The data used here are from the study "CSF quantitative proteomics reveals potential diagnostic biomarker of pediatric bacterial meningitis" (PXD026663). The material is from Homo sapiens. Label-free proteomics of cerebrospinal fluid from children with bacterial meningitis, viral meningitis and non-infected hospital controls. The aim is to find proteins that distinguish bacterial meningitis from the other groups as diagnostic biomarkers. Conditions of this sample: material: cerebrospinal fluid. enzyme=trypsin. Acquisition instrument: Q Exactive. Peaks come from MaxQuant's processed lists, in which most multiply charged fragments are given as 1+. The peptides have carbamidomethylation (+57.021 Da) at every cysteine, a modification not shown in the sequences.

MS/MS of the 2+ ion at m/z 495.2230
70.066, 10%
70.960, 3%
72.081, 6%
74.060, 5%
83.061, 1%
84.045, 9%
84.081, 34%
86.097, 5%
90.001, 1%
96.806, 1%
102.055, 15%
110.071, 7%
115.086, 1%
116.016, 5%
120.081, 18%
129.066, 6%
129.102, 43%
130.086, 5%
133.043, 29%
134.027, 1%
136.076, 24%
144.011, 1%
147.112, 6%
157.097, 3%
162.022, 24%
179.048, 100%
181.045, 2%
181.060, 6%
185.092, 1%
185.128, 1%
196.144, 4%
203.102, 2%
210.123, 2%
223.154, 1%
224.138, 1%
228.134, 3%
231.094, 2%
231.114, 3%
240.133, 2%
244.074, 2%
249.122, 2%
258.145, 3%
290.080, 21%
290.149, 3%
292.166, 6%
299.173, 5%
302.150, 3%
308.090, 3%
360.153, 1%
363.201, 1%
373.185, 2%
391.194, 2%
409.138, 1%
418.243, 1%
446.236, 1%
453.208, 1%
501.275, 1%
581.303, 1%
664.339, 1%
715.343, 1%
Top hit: YKAAFTEC
Conf.: secure
Close rivals: n/a
Modified residues: only the fixed ones; Formula: C44H64N10O14S; Calculated mass: 988.4324 Da; Precursor mass error: -1.0 ppm; Bond coverage: 5 of 7; Neutral mass: 988.431 Da; Residues whose order the peaks leave open: Y1-K2, A4-F5
Peaks accounted for:
70.066, 10% "unknown"
70.960, 3% "unknown"
72.081, 6% "unknown"
74.060, 5% "imm(T)"
83.061, 1% "unknown"
84.045, 9% "imm(E-H2O)"
84.081, 34% "imm(K-NH3)"
86.097, 5% "unknown"
90.001, 1% "unknown"
96.806, 1% "unknown"
102.055, 15% "imm(E)"
110.071, 7% "unknown"
115.086, 1% "unknown"
116.016, 5% "unknown"
120.081, 18% "imm(F)"
129.066, 6% "unknown"
129.102, 43% "unknown"
130.086, 5% "unknown"
133.043, 29% "imm(C(cam))"
134.027, 1% "unknown"
136.076, 24% "imm(Y)"
144.011, 1% "unknown"
147.112, 6% "unknown"
157.097, 3% "unknown"
162.022, 24% "unknown"
179.048, 100% "y1"
181.045, 2% "unknown"
181.060, 6% "unknown"
185.092, 1% "unknown"
185.128, 1% "unknown"
196.144, 4% "unknown"
203.102, 2% "unknown"
210.123, 2% "unknown"
223.154, 1% "unknown"
224.138, 1% "unknown"
228.134, 3% "unknown"
231.094, 2% "unknown"
231.114, 3% "unknown"
240.133, 2% "unknown"
244.074, 2% "unknown"
249.122, 2% "unknown"
258.145, 3% "unknown"
290.080, 21% "y2-H2O"
290.149, 3% "internal AAF"
292.166, 6% "b2"
299.173, 5% "unknown"
302.150, 3% "unknown"
308.090, 3% "y2"
360.153, 1% "unknown"
363.201, 1% "b3"
373.185, 2% "unknown"
391.194, 2% "internal AAFT"
409.138, 1% "y3"
418.243, 1% "internal KAAF"
446.236, 1% "unknown"
453.208, 1% "unknown"
501.275, 1% "unknown"
581.303, 1% "b5"
664.339, 1% "b6-H2O"
715.343, 1% "unknown"